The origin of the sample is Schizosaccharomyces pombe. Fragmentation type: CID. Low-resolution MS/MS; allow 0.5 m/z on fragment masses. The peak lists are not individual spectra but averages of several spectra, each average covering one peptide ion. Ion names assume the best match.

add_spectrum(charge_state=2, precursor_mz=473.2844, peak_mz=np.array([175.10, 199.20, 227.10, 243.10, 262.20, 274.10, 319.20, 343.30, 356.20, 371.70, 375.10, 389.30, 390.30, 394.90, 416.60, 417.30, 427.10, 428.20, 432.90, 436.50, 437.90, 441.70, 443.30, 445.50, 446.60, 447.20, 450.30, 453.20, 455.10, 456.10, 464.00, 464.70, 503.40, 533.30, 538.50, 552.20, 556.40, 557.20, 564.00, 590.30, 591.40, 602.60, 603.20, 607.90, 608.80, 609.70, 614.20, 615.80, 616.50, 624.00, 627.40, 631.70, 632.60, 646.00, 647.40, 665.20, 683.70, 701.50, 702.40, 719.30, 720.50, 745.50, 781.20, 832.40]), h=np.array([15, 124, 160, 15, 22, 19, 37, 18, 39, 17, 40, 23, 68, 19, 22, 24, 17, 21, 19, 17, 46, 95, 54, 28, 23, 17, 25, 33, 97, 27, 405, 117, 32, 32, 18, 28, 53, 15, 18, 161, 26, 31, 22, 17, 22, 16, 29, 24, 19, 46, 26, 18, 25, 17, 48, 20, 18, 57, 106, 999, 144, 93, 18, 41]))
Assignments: a_2 199.20 | b_2 227.10 | y_3 319.20 | b_3 356.20 | y_4 390.30 | b_4 443.30 | precursor-H2O 2+ 464.00 | y_5 503.40 | b_5 556.40 | y_6 590.30 | y_6 13C 591.40 | b_6 627.40 | y_7-H2O 701.50 | y_7-NH3 702.40 | y_7 719.30 | y_8 832.40
ID: LLESLATAK [0.99]
Molecular formula: C42H76N10O14 | Matched intensity: 61% | Protein match: Putative ribosomal RNA-processing protein 12 (rrp12, Q9C0X8) | Location: 192-200 | Protein's organism: Schizosaccharomyces pombe